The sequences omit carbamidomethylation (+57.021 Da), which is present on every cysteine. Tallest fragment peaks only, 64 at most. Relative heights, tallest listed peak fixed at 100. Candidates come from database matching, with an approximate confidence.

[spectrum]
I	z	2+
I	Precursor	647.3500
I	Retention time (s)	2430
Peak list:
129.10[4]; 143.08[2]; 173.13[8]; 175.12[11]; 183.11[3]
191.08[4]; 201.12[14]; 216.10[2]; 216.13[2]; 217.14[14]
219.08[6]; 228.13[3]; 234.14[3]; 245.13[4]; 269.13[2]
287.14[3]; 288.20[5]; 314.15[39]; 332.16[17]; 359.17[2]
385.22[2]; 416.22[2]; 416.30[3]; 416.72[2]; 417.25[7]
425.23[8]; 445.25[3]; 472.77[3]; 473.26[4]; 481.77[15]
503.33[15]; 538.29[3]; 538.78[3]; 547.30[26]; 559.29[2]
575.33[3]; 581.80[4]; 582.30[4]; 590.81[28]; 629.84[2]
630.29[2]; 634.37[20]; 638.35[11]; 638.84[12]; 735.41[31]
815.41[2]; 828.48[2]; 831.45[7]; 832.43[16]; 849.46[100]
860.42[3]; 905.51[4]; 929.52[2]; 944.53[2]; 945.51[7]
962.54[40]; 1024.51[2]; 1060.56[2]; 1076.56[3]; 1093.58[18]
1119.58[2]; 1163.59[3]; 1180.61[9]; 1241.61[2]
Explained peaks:
a2 173.13
y1 175.12
b2-H2O 183.11
internal-SM-CO 191.08
b2 201.12
internal-NT 216.10
internal-SK 216.13
internal-MI-CO 217.14
internal-SM 219.08
internal-IN 228.13
internal-MI 245.13
y2 288.20
b3-H2O 314.15
b3 332.16
y3 416.30
y7-NH3²⁺ 416.72
a4 417.25
y7²⁺ 425.23
b4 445.25
y8-H2O²⁺ 472.77
y8-NH3²⁺ 473.26
y8²⁺ 481.77
y4 503.33
y9-H2O²⁺ 538.29
y9-NH3²⁺ 538.78
y9²⁺ 547.30
b5 559.29
y10-H2O²⁺ 581.80
y10-NH3²⁺ 582.30
y10²⁺ 590.81
y5 634.37
p-H2O²⁺ 638.35
p-NH3²⁺ 638.84
y6 735.41
y7-H2O 831.45
y7-NH3 832.43
y7 849.46
y8-H2O 944.53
y8-NH3 945.51
y8 962.54
y9-NH3 1076.56
y9 1093.58
b10 1119.58
y10-NH3 1163.59
y10 1180.61
Sequence: LSMINTMSKIR, 0.99
PTMs: none
Formula: C54H100N16O16S2
Mass error: -7.0 ppm
Matched intensity: 92%
From protein: Endophilin-A1 (SH3GL2, Q99962)
Location: 68-78

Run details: Sample source (organism): Homo sapiens. The proteins were cleaved with trypsin. Fragmentation was done with HCD.